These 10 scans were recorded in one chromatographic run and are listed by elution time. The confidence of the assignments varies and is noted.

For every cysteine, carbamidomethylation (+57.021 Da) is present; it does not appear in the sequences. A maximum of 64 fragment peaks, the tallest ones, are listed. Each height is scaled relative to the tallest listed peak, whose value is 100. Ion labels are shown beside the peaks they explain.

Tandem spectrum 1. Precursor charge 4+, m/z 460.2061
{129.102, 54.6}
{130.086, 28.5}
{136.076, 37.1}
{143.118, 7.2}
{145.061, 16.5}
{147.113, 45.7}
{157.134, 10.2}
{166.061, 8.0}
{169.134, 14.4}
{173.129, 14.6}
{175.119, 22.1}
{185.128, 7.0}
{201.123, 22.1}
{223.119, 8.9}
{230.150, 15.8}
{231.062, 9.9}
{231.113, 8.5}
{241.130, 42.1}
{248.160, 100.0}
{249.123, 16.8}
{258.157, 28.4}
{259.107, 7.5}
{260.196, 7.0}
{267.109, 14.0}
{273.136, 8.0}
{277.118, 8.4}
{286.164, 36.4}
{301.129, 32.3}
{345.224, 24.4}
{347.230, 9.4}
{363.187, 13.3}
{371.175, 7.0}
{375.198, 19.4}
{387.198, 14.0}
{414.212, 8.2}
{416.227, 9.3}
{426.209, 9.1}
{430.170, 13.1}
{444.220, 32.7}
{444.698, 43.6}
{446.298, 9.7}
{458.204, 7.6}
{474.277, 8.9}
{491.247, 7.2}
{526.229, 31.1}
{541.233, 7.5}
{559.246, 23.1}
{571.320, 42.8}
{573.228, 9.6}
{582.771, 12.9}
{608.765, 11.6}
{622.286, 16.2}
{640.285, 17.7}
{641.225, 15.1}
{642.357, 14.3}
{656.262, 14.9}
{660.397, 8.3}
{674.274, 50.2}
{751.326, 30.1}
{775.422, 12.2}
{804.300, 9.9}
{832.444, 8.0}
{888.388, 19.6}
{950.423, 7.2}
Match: not identified

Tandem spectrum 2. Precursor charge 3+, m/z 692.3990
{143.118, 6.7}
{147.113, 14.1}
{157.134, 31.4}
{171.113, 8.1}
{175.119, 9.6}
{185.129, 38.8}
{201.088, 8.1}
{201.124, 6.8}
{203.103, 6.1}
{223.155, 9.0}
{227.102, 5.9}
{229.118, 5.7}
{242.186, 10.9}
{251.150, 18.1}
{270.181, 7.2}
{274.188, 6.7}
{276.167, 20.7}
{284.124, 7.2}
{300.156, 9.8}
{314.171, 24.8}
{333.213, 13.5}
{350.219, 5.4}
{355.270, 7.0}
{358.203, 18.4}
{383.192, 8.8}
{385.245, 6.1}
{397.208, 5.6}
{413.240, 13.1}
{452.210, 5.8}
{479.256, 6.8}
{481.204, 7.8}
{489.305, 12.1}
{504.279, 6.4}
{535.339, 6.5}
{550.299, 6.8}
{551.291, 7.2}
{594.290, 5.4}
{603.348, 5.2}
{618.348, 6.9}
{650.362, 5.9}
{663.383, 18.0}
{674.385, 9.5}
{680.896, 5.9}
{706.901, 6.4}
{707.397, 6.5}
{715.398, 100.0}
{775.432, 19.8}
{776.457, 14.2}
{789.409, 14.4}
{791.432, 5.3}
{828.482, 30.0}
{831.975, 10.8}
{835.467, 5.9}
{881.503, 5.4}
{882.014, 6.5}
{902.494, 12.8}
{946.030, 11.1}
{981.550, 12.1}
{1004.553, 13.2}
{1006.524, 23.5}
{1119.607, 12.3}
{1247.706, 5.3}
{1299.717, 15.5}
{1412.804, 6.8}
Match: unknown

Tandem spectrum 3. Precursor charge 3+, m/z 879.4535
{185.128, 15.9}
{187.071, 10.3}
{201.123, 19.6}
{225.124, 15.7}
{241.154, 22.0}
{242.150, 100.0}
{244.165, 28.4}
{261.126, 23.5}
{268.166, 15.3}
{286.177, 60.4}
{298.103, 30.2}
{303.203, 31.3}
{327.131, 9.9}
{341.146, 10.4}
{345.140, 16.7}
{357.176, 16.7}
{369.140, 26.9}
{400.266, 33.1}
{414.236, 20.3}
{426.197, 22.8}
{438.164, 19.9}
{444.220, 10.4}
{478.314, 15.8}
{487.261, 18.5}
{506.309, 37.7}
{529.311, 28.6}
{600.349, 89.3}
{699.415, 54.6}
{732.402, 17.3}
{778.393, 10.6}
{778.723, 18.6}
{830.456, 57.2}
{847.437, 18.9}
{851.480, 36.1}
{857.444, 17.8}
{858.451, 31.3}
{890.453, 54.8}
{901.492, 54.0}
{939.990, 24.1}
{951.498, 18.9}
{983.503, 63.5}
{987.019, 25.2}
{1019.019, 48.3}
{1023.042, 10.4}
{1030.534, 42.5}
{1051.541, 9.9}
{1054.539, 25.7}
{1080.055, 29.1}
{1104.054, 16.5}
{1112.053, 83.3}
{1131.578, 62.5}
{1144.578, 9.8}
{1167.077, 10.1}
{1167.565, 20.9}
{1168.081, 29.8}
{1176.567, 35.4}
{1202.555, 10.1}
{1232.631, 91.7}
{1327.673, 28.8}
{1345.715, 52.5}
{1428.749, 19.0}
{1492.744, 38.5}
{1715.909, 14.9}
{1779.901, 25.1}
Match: unknown

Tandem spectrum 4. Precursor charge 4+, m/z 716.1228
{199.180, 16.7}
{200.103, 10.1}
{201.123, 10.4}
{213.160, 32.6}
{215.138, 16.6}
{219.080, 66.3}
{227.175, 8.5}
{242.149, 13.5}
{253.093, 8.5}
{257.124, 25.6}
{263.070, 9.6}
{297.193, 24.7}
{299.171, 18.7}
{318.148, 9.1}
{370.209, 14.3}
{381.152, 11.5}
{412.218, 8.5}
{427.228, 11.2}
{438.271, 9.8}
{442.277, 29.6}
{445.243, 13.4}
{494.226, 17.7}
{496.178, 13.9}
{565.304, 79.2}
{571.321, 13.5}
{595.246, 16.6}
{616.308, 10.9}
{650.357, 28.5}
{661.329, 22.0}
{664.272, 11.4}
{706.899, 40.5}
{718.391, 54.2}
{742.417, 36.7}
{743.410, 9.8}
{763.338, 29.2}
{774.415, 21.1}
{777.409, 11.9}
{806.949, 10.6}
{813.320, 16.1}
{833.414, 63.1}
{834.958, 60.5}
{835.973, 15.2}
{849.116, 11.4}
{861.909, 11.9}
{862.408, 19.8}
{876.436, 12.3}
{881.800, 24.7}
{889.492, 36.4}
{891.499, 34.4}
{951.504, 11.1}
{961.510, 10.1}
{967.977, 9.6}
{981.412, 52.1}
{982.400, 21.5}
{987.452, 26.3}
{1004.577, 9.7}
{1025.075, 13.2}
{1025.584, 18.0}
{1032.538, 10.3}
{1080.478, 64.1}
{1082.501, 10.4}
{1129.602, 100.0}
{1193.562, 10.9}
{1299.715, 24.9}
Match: no confident match

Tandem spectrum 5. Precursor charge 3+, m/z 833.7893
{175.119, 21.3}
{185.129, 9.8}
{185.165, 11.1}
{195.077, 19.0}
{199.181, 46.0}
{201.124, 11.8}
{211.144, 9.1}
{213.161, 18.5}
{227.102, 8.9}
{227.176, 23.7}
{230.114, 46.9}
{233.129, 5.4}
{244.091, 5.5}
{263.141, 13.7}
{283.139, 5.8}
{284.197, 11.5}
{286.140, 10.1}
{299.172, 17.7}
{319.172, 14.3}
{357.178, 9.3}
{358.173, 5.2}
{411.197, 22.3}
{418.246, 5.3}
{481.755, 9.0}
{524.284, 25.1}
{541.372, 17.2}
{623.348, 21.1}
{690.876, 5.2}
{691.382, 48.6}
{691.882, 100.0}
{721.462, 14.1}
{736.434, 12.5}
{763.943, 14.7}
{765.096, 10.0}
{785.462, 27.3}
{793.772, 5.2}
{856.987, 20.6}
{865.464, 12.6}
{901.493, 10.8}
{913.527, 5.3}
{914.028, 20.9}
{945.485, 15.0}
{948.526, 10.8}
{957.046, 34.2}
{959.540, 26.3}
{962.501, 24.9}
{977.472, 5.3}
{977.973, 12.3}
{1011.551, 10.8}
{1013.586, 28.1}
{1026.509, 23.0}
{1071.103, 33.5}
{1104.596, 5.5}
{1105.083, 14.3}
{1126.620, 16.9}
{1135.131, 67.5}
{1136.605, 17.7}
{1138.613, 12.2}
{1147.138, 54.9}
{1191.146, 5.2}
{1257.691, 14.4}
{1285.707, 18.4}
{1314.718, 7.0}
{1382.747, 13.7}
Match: unknown

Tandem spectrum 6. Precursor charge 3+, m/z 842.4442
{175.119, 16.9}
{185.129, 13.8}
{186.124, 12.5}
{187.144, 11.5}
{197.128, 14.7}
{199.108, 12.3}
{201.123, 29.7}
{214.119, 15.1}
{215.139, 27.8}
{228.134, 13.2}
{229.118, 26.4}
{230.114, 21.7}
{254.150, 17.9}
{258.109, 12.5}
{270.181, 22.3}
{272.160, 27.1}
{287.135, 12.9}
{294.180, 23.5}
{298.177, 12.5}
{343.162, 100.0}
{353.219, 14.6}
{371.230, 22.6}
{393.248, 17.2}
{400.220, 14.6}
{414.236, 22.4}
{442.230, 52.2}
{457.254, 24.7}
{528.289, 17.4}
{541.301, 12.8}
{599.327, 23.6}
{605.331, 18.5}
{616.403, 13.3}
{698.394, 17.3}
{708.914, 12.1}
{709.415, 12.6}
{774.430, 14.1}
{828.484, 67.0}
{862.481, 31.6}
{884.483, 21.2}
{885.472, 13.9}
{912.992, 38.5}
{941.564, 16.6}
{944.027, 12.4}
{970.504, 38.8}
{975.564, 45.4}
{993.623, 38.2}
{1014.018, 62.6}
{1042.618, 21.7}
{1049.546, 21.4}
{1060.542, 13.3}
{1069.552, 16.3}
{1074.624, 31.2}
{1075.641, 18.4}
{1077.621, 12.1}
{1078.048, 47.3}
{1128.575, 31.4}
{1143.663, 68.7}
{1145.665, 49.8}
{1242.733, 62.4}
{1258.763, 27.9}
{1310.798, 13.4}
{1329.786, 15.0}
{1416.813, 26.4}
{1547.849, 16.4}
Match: unassigned

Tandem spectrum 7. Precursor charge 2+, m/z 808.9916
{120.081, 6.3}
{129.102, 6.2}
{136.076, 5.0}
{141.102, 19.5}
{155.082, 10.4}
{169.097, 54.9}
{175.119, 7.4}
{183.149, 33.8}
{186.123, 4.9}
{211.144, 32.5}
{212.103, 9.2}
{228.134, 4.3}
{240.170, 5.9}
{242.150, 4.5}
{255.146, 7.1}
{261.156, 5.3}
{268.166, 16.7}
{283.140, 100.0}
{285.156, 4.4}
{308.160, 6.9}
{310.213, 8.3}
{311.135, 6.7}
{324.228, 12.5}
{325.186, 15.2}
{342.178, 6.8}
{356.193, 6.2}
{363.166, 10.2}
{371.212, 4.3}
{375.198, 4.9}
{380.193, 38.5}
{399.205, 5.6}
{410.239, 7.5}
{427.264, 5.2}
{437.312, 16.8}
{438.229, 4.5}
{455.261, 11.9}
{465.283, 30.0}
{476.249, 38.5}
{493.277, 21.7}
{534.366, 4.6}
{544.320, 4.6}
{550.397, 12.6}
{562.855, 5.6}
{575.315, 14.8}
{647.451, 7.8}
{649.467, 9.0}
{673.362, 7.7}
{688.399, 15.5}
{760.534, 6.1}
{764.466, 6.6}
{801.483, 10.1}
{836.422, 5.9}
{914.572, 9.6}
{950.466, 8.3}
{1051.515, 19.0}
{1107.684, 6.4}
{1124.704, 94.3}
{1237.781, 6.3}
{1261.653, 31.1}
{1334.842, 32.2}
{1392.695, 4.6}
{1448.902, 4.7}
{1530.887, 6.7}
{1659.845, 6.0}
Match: not identified
Several fragments fit a peptide of similar m/z: AGINVPIVPGIMPITNYEQIQR/3 at m/z 808.44, with y1 175.119, b3 242.150, b4 356.193, b5 455.261, y4 544.320, y5 673.362, b8 764.466, y6 836.422, y7 950.466, y8 1051.515, y10 1261.653, y11 1392.695, y14 1659.845

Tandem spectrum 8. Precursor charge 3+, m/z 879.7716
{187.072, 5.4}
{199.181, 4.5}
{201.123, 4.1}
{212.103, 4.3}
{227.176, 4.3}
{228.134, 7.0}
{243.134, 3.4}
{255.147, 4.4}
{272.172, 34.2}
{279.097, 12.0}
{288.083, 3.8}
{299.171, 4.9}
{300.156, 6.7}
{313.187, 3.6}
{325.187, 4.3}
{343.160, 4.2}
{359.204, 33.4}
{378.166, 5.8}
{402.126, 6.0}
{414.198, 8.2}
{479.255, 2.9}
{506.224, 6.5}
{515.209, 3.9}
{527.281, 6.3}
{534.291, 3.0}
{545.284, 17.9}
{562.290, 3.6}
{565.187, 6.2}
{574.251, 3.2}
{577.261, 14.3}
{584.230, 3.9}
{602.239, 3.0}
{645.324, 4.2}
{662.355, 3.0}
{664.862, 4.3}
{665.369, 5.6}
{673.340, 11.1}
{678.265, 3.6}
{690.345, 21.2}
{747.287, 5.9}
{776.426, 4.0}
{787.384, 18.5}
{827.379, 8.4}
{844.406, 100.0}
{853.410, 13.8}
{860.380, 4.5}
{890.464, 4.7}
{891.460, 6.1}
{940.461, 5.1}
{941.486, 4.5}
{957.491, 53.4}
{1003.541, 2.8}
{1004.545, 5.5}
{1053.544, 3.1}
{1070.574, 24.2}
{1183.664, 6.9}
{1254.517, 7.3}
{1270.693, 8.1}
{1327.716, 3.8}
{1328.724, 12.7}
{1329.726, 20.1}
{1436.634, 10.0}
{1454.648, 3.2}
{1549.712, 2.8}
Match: unknown

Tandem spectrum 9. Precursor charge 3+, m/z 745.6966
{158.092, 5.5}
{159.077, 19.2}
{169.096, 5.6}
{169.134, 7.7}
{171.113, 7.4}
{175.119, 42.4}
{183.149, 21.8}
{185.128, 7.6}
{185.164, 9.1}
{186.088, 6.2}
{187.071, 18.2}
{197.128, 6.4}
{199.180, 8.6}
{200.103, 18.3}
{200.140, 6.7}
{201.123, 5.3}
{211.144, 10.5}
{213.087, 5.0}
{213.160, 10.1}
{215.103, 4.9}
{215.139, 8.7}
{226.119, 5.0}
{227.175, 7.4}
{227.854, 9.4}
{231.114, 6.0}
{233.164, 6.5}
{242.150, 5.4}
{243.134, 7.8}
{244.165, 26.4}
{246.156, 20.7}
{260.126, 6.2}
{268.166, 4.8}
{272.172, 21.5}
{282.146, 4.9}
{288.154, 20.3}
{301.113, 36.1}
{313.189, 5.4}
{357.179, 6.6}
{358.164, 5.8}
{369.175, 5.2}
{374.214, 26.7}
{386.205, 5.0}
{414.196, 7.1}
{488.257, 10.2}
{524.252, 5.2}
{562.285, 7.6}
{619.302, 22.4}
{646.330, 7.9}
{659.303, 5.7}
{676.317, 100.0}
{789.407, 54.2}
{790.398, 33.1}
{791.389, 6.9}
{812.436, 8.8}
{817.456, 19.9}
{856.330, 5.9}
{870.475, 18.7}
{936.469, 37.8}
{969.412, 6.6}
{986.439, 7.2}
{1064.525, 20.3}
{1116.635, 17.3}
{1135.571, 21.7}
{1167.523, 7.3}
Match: unassigned

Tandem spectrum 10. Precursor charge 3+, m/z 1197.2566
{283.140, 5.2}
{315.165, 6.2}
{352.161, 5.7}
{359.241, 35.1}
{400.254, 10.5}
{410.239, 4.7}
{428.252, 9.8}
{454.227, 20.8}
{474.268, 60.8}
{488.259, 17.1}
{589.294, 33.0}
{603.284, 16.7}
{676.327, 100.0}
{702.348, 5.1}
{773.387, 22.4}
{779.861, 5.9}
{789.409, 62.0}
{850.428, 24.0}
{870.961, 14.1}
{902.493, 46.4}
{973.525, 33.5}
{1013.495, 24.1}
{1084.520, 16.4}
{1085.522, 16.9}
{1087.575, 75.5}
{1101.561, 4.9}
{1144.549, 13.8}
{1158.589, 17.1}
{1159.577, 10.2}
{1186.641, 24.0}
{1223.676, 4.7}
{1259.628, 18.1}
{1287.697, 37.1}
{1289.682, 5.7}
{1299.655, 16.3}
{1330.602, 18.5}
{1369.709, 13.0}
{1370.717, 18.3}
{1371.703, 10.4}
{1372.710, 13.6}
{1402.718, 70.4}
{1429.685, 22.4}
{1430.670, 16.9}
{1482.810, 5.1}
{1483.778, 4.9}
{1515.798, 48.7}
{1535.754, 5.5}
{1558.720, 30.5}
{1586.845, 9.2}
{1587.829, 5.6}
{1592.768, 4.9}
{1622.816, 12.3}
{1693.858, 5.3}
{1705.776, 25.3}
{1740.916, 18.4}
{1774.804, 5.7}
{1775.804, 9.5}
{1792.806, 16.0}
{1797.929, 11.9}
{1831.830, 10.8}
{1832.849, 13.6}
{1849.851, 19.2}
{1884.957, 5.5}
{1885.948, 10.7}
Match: unassigned

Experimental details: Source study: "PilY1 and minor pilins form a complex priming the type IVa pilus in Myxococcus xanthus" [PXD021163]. The analysed material came from Myxococcus xanthus DK 1622. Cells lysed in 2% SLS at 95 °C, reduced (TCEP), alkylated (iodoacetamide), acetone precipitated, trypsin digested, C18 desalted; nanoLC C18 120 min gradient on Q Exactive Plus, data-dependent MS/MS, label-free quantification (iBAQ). Sample details: strain: DK1622 derivative. Peptides were generated by digestion with trypsin.